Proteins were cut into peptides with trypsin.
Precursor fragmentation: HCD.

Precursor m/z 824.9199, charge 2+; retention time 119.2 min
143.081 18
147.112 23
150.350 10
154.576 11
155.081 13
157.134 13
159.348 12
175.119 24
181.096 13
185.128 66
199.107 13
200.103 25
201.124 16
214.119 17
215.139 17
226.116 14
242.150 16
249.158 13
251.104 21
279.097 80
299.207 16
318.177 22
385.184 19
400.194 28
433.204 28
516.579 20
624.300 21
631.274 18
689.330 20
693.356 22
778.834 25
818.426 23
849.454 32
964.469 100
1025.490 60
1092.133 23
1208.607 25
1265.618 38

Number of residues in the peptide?
The peptide is 16 residues long.

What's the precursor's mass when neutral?
1647.825 Da, where the mass equals 2 times (m/z − 1.00728).

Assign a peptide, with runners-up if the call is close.
IAAQGPFDGVFIDGNK (prob. 99%)

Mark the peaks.
y9 964.469, b2 185.128, y12 1265.618, y8 849.454, y4 433.204, y11 1208.607, AQ internal 200.103, y1 147.112, y3 318.177, y6 693.356, y12-H2O^2+ 624.300, AA internal 143.081, GP internal 155.081, a2 157.134